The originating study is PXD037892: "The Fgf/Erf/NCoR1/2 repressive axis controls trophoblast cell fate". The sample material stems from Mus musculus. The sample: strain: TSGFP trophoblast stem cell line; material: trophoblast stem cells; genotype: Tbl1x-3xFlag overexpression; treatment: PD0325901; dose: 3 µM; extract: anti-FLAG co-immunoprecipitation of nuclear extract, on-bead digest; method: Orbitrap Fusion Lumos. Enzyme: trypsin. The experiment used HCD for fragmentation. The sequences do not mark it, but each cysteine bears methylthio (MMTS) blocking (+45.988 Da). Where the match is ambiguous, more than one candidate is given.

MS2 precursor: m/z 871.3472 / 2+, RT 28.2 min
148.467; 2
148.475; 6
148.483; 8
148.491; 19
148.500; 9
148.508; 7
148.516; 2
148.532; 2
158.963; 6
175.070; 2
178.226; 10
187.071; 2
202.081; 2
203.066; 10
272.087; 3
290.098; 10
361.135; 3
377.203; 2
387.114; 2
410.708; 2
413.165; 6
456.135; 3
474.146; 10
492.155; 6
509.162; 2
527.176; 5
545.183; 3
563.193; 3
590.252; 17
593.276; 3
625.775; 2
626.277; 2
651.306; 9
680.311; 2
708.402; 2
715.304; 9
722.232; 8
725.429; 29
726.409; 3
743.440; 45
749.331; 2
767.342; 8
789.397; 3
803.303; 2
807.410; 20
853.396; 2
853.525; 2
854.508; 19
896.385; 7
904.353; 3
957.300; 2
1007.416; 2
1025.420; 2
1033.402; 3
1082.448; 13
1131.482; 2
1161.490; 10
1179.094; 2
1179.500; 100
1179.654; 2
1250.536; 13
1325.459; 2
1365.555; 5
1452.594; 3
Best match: SN[Deamidated]SSDAPGEESSSETEK
Certainty: 98%
Modifications: deamidation on N2
Theoretical neutral mass: 1740.6810 Da
Error: -0.6 ppm
Cleavages seen: 12 of 16
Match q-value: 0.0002
Source protein: Nucleolar RNA helicase 2 (Ddx21, Q9JIK5)
Location: 233-249
Organism: Mus musculus
Residues the ladder does not order: S1-N2, S13-E14, T15-K17
Peak assignments: 377.203 [y_3] | 593.276 [y_5] | 680.311 [y_6] | 767.342 [y_7] | 896.385 [y_8] | 1025.420 [y_9] | 1082.448 [y_10] | 1179.500 [y_11] | 590.252 [y_11++] | 1250.536 [y_12] | 625.775 [y_12++] | 1365.555 [y_13] | 1452.594 [y_14] | 203.066 [b_2] | 290.098 [b_3] | 492.155 [b_5] | 563.193 [b_6] | 749.331 [y_7-H2O] | 1007.416 [y_9-H2O] | 1161.490 [y_11-H2O] | 272.087 [b_3-H2O] | 474.146 [b_5-H2O] | 545.183 [b_6-H2O] | 175.070 [a_2] | 187.071 [internal DA] | 361.135 [internal SSDA] | 413.165 [internal PGEE] | 626.277 [y_12++ iso1]